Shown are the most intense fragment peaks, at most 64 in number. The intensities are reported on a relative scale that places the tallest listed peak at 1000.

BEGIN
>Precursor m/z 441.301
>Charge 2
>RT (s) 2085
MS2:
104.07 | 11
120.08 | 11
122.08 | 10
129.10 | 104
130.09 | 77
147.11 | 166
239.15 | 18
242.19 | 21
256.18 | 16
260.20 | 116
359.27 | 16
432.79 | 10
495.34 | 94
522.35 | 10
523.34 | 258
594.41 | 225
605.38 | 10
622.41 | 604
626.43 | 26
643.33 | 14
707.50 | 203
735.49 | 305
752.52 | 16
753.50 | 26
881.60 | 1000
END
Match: VRPVAVLK
P(correct): 0.60
Next best: VRGPIVLK, probability 0.25
Different peptides fit this precursor.
Neutral mass: 880.587 Da
Annotated peaks (first sequence): 881.60 [p], 622.41 [b6], 735.49 [b7], 523.34 [b5], 594.41 [a6], 707.50 [a7], 147.11 [y1], 260.20 [y2], 129.10 [y1-H2O], 495.34 [a5], 130.09 [y1-NH3], 626.43 [y6], 242.19 [y2-H2O], 239.15 [b2-NH3], 359.27 [y3], 256.18 [b2], 605.38 [b6-NH3], 432.79 [p-NH3++]

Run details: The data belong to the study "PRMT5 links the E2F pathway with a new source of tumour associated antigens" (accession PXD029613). Organism(s): Homo sapiens. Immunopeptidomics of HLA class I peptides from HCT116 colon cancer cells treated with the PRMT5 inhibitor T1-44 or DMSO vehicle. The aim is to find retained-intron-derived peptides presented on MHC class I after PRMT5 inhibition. The peptides were not produced by a protease digestion step. Mass spectrometer: Orbitrap Fusion Lumos.